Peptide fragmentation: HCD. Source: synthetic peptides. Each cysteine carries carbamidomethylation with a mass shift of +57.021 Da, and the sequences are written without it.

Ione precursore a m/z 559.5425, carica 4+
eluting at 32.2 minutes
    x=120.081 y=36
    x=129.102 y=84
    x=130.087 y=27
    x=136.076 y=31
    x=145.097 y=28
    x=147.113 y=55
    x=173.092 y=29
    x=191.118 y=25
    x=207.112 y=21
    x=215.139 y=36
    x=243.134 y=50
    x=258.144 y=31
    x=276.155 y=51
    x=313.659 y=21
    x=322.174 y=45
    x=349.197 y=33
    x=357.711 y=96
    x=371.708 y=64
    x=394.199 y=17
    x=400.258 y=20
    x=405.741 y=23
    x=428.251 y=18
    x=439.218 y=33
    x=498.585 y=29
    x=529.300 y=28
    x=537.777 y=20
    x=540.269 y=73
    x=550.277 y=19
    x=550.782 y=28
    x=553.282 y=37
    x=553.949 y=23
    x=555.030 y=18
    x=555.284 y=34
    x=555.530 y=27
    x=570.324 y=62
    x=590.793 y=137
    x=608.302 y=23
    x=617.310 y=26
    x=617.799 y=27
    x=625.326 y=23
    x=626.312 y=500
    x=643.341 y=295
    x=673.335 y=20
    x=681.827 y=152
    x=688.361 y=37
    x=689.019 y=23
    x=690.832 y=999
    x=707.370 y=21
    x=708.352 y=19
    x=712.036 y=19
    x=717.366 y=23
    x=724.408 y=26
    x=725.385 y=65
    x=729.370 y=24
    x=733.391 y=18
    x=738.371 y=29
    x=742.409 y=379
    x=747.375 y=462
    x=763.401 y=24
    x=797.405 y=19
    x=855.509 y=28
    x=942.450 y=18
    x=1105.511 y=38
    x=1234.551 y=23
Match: TAKVENVLEATCRPNLYEK, secure, 99%
Chemical formula: C96H159N27O32S
Precursor neutral mass: 2234.141 Da
Order taken from the database: K3-V4, C12-R13, P14-L16
Matched peaks: 129.102 y1-H2O, 130.087 y1-NH3, 136.076 imm. Y, 145.097 a2, 147.113 y1, 173.092 b2, 215.139 int LE-CO, 243.134 int LE, 258.144 y2-H2O, 276.155 y2, 313.659 b6-NH3++, 322.174 b6++, 371.708 b7++, 394.199 y9+++, 400.258 b4, 428.251 b8++, 439.218 y3, 498.585 y12+++, 529.300 b5, 540.269 y8++, 555.284 p-NH3++++, 555.530 p-NH3++++ iso1, 590.793 y9++, 617.310 y10-H2O++, 617.799 y10-NH3++, 625.326 b6-H2O, 626.312 y10++, 643.341 b6, 681.827 y11-H2O++, 688.361 y17+++, 690.832 y11++, 712.036 y18+++, 725.385 b7-NH3, 738.371 y12-H2O++, 742.409 b7, 747.375 y12++, 763.401 y6